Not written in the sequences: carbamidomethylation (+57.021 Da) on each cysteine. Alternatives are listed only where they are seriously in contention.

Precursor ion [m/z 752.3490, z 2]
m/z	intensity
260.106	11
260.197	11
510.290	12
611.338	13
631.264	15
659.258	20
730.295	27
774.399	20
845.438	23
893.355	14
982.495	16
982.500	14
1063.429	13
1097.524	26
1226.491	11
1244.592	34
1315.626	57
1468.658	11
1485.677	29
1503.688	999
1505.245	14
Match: GMAFDHAYTSYLK
Conf.: 0.99
Modified residues: none; Calculated monoisotopic mass: 1502.6864 Da; Mass error: -2.0 ppm; Explained intensity: 95%; Backbone bonds with an ion: 9 of 12; Protein: 2,3-bisphosphoglycerate-dependent phosphoglycerate mutase (gpmA, B2UQ72); Protein positions: 47-59; Protein's organism: Akkermansia muciniphila; Residues whose order the peaks leave open: G1-M2, S10-Y11, L12-K13
Peak identities: 260.20 -> y2, 510.29 -> y4, 611.34 -> y5, 774.40 -> y6, 845.44 -> y7, 982.50 -> y8, 1097.52 -> y9, 1244.59 -> y10, 1315.63 -> y11, 260.11 -> b3, 659.26 -> b6, 730.30 -> b7, 893.36 -> b8, 1063.43 -> b10-H2O, 1226.49 -> b11-H2O, 631.26 -> a6, 1503.69 -> prec

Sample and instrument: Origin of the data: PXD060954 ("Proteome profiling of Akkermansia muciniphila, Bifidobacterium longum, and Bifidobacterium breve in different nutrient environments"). Species: Akkermansia muciniphila ATCC BAA-835. Sample conditions: strain: ATCC BAA-835; treatment: monoculture; medium: BHI base medium; material: cell pellet; time: 24 h. The proteins had been digested by trypsin. Tandem mass spectra were obtained on timsTOF Pro.